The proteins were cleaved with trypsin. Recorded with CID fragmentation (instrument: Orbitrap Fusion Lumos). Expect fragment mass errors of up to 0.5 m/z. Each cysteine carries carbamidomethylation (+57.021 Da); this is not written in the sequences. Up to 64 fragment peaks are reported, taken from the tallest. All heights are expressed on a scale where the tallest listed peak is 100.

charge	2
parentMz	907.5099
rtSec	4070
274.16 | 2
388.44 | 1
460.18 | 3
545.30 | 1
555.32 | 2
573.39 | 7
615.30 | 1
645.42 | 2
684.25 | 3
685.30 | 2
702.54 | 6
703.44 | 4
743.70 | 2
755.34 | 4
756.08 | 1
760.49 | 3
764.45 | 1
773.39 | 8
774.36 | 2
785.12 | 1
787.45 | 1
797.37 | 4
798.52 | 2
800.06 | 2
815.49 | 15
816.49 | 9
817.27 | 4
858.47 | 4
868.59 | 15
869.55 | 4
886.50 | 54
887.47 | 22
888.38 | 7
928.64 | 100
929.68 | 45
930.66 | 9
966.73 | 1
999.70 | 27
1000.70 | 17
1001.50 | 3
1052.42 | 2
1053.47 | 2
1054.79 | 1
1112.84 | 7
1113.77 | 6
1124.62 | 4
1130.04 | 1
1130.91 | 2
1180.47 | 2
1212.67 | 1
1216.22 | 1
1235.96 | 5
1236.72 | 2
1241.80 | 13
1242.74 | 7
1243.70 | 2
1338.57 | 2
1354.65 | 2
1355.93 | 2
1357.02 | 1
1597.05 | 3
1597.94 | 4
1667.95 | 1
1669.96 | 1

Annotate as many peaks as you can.
760.49 is y8+; 928.64 is y10+; 999.70 is y11+; 1112.84 is y12+; 1241.80 is y13+; 460.18 is b5+; 573.39 is b6+; 702.54 is b7+; 815.49 is b8+; 886.50 is b9+; 1212.67 is b13+; 1597.05 is b17+; 1667.95 is b18+; 797.37 is b8-H2O+; 868.59 is b9-H2O+; 858.47 is a9+; 816.49 is b8+ 13C; 887.47 is b9+ 13C; 929.68 is y10+ 13C; 1000.70 is y11+ 13C; 1113.77 is y12+ 13C; 1242.74 is y13+ 13C

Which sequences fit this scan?
GITGMIELAPAGTLTGIAK
Probability: 99%